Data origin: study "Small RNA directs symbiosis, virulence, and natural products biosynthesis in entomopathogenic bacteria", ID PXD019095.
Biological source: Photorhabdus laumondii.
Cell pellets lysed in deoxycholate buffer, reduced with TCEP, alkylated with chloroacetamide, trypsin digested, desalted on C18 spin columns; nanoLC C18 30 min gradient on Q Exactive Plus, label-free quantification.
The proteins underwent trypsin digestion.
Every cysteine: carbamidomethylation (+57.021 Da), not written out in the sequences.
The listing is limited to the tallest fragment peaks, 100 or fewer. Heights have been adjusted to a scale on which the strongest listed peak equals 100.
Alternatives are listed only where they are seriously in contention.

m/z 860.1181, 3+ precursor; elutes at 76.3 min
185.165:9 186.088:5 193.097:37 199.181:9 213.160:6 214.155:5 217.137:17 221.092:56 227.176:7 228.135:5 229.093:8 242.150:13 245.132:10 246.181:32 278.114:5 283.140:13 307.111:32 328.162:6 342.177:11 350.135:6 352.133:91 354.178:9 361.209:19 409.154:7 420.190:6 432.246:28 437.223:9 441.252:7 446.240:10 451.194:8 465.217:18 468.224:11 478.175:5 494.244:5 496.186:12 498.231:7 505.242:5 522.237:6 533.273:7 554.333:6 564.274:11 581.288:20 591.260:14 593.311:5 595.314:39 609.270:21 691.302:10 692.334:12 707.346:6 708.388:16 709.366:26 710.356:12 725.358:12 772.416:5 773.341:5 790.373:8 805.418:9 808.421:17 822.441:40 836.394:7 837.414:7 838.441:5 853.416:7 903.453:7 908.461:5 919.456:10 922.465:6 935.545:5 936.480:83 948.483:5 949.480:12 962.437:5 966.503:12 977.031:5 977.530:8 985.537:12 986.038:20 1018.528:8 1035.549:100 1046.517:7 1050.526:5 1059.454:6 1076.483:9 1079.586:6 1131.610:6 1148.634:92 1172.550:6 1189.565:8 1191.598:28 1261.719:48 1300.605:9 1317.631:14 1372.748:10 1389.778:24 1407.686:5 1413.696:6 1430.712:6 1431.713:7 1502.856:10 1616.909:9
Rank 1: GYMIGSPANANLQIIVNNLYADVK (0.99)
Molecular formula: C115H184N30O35S; Cleavages seen: 18 of 23; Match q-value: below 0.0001; Source protein: Lipoprotein (GPY51_11055, A0A6L9JKN6); Location: 92-115; Taxon: Photorhabdus laumondii; Stretches of unproven order: G1-Y2, P7-A10, V23-K24
Assignments:
internal IV-CO: 185.165
internal AN: 186.088
a2: 193.097
internal II-CO: 199.181
internal IV: 213.160
internal LQ-CO: 214.155
internal MI-CO: 217.137
b2: 221.092
internal II: 227.176
internal NL: 228.135
internal NN: 229.093
internal LQ: 242.150
internal MI: 245.132
y2: 246.181
internal PAN: 283.140
internal VNN: 328.162
internal NNL: 342.177
internal YAD: 350.135
b3: 352.133
internal PANA: 354.178
y3: 361.209
y4: 432.246
a4: 437.223
internal IVNN: 441.252
b4: 465.217
internal PANAN: 468.224
a5: 494.244
internal NNLY: 505.242
b5: 522.237
b6-H2O: 591.260
y5: 595.314
b6: 609.270
y6: 708.388
y7-NH3: 805.418
y7: 822.441
y8-NH3: 919.456
y8: 936.480
b10: 962.437
y18-NH3++: 977.031
y18-NH3++ M+1: 977.530
y18++: 985.537
y18++ M+1: 986.038
y9-NH3: 1018.528
y9: 1035.549
b11-NH3: 1059.454
b11: 1076.483
y10-NH3: 1131.610
y10: 1148.634
b12-NH3: 1172.550
b12: 1189.565
y11: 1261.719
b13-NH3: 1300.605
b13: 1317.631
y12-NH3: 1372.748
y12: 1389.778
b14-NH3: 1413.696
b14: 1430.712
b14 M+1: 1431.713
y13: 1502.856
y14: 1616.909
Apparently also in the isolation window: VTLDTPWAMLFPSSR [z=2] - y4 446.240, y5 593.311, y8 908.461, y10 1191.598, y12 1407.686